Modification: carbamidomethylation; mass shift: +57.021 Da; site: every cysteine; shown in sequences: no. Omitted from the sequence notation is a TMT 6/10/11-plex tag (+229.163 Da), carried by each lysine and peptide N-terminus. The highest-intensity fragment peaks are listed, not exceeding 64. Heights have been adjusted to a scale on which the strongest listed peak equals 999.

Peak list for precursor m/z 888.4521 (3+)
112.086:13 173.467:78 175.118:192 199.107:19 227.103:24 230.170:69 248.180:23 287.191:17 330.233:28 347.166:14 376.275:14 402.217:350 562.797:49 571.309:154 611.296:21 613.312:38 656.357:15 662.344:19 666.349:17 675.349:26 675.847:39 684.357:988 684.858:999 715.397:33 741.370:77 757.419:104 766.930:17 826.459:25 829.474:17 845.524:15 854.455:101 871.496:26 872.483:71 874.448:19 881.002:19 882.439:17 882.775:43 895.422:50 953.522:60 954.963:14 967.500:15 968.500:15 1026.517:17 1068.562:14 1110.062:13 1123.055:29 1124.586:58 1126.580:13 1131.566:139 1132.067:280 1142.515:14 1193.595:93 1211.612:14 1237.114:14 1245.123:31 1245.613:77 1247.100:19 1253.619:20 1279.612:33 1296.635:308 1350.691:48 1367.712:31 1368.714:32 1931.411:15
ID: GDPNAGLVNNDPEPMRPITVGDR (99%)
PTMs: only the fixed ones | Error: +0.3 ppm | Intensity explained: 67% | Backbone bonds with an ion: 12 of 22 | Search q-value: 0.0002 | Protein match: Mannan endo-1,6-alpha-mannosidase (CTHT_0000200, G0RXS3) | Protein positions: 423-445 | Taxon: Chaetomium thermophilum
Fragment assignments:
112.086 13 imm. R-NH3
173.467 78 ?
175.118 192 y(1)
199.107 19 PE-CO internal
227.103 24 PE internal
230.170 69 whole tag
248.180 23 ?
287.191 17 b(1)
330.233 28 ?
347.166 14 y(3)
376.275 14 ?
402.217 350 b(2)
562.797 49 y(10)-NH3++
571.309 154 y(10)++
611.296 21 PEPMR internal
613.312 38 b(4)
656.357 15 a(5)
662.344 19 ?
666.349 17 ?
675.349 26 y(12)-H2O++
675.847 39 y(12)-NH3++
684.357 988 b(5)
684.858 999 ?
715.397 33 ?
741.370 77 b(6)
757.419 104 y(7)
766.930 17 ?
826.459 25 a(7)
829.474 17 ?
845.524 15 ?
854.455 101 b(7)
871.496 26 ?
872.483 71 ?
874.448 19 ?
881.002 19 ?
882.439 17 prec-H2O+++
882.775 43 prec-NH3+++
895.422 50 ?
953.522 60 b(8)
954.963 14 ?
967.500 15 ?
968.500 15 ?
1026.517 17 ?
1068.562 14 ?
1110.062 13 ?
1123.055 29 y(21)-NH3++
1124.586 58 y(10)-NH3
1126.580 13 ?
1131.566 139 y(21)++
1132.067 280 y(21)++ 13C
1142.515 14 ?
1193.595 93 ?
1211.612 14 ?
1237.114 14 ?
1245.123 31 b(22)++
1245.613 77 b(22)++ 13C
1247.100 19 ?
1253.619 20 y(11)-NH3
1279.612 33 b(11)-NH3
1296.635 308 b(11)
1350.691 48 y(12)-NH3
1367.712 31 y(12)
1368.714 32 y(12) 13C
1931.411 15 ?

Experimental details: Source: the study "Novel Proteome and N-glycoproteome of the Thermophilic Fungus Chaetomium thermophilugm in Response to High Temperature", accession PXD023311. Sample source (organism): Thermochaetoides thermophila. Recorded for this sample: strain: CGMCC 3.17990; material: mycelium; medium: CCM medium; time: 3 days growth; temperature: 30, 50 and 55 °C mixed in one TMT set; fraction: 9. Digested with trypsin. Spectra were recorded on Q Exactive Plus using HCD fragmentation.